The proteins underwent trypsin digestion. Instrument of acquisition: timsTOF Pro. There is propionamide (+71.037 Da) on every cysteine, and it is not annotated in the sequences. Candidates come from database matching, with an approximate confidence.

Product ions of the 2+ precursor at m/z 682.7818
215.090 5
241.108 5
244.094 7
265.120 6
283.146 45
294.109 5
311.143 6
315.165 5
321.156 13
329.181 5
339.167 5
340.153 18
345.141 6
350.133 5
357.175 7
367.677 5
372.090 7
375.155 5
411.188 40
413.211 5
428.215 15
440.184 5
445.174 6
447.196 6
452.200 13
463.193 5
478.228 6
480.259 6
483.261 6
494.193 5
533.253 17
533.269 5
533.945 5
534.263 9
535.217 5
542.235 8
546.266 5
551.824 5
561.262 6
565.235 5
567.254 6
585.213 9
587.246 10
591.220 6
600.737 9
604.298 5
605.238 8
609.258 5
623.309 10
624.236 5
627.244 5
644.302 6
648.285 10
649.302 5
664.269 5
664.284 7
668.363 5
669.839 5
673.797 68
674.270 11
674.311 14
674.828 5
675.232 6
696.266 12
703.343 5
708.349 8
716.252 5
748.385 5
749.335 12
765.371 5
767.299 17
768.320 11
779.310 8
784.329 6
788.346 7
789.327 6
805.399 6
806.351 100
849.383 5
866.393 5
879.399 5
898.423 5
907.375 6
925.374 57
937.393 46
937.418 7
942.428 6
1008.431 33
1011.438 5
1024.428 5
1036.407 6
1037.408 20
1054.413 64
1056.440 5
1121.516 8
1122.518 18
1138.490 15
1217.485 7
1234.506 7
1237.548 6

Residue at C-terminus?
K (lysine).

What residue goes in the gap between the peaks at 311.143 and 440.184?
The spacing comes out at 129.041. That corresponds to glutamate (E), residue mass 129.043.

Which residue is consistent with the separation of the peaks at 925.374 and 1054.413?
Delta = 129.039; match: glutamate (E) (residue mass 129.043).

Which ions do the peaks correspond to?
321.156 y2
452.200 y3
696.266 y5
767.299 y6
925.374 y8
463.193 y8++
1054.413 y9
1217.485 y10
311.143 b2
440.184 b3
784.329 b7
375.155 y6-H2O++
907.375 y8-H2O
1036.407 y9-H2O
1037.408 y9-NH3
600.737 y10-NH3++
283.146 a2
674.270 p-NH3++
345.141 GTAD internal
350.133 YEG internal

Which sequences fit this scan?
  FYEGTADEMCK (prob. 99%)

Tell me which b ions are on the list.
b2, b3 and b7.

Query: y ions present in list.
y2, y3, y5, y6, y8, y9 and y10.